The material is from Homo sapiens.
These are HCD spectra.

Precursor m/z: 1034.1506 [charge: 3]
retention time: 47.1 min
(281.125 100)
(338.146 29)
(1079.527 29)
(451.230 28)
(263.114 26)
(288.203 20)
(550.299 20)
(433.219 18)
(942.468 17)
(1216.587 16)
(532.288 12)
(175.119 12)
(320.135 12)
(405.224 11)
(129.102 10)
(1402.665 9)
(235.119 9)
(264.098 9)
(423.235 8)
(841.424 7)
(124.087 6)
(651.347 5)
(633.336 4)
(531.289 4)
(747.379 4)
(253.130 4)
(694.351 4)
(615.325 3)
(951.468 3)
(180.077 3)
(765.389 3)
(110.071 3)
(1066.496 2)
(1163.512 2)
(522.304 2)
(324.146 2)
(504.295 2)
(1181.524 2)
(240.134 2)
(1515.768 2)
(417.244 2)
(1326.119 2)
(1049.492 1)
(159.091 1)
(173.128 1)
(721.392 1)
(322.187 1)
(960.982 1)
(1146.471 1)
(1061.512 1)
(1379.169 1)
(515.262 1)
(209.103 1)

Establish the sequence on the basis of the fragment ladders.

From precursor m/z 1034.1506 and charge 3+, the neutral mass comes to 3099.430 Da.

y series read C-terminus first; origin at water plus a proton (19.018):
y1 175.119: +156.101 = R
y2 288.203: +113.084 = L/I
y3 417.244: +129.041 = E
y4 531.289: +114.045 = N
y5 694.351: +163.062 = Y
y6 841.424: +147.073 = F
y7 942.468: +101.044 = T
y8 1079.527: +137.059 = H
y9 1216.587: +137.060 = H
y10 1402.665: +186.078 = W
Delta mass, final y ion to intact peptide (MH+): 1697.77 = a gap, not read here

b-ion series, N-terminus onward, starting at 1.007 (a proton):
b? 550.299: +549.292 = a gap, not read here
b? 651.347: +101.048 = T
b? 765.389: +114.042 = N
b? 951.468: +186.079 = W
b? 1066.496: +115.028 = D
b? 1181.524: +115.028 = D

b 1181.524 plus y 1402.665 differs from the neutral mass plus two protons by 517.26 = a gap, not read here

What the steps support is <gap 549.292>TNWDD<gap 517.26>WHHTFYNELR; they leave the rest open. Leu and Ile weigh the same, so both are written L.

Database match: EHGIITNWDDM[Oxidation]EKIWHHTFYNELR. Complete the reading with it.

549.292: EHGII, 549.291 by calculation
517.26: M[Oxidation]EKI, 517.257 by calculation
Total: 3099.430 Da calculated, 3099.430 Da from the precursor.

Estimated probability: 99%
Fragment annotation:
110.071 Imm-H
159.091 Imm-W
175.119 y1
288.203 y2
417.244 y3
515.262 internal-ITNW
522.304 a5
531.289 y4
532.288 b5-H2O
550.299 b5
633.336 b6-H2O
651.347 b6
694.351 y5
747.379 b7-H2O
765.389 b7
841.424 y6
942.468 y7
951.468 b8
1061.512 y8-H2O
1066.496 b9
1079.527 y8
1163.512 b10-H2O
1181.524 b10
1216.587 y9
1402.665 y10